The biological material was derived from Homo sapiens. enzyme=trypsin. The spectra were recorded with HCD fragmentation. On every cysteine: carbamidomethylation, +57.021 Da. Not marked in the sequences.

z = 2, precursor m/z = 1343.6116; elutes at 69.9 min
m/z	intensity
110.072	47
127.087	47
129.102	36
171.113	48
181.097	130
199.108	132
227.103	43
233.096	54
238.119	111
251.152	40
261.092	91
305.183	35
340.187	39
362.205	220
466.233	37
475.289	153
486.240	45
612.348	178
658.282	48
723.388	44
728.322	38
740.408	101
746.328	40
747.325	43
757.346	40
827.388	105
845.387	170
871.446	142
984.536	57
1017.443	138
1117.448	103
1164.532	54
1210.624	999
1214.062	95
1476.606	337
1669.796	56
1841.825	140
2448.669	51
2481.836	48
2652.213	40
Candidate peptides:
* MEVGPTMVGDEQSDPELMQHLGASK [99%]
Mods: none
Formula: C111H180N30O41S3
Monoisotopic mass: 2685.2084 Da
Mass error: +0.1 ppm
Matched intensity: 84%
Backbone bonds with an ion: 12 of 24
Protein: GTP cyclohydrolase 1 feedback regulatory protein (GCHFR, P30047)
Protein positions: 12-36
Organism: Homo sapiens
Observed mass: 2685.209 Da
Order taken from the database: M1-E2, V3-M7, G9-D10, E11-D14, P15-E16, A23-K25
Labelled peaks:
imm(H): 110.072
y1-H2O+: 129.102
internal-LG: 171.113
internal-PT-H2O: 181.097
internal-PT: 199.108
internal-PE: 227.103
a2+: 233.096
internal-HL: 251.152
b2+: 261.092
y3+: 305.183
internal-PEL: 340.187
y4+: 362.205
y5+: 475.289
internal-PTMVG: 486.240
y6+: 612.348
y7-NH3+: 723.388
b7-H2O+: 728.322
y7+: 740.408
b7+: 746.328
b8-H2O+: 827.388
b8+: 845.387
y8+: 871.446
y9+: 984.536
b10+: 1017.443
y11+: 1210.624
b14+: 1476.606
y15+: 1669.796
y17+: 1841.825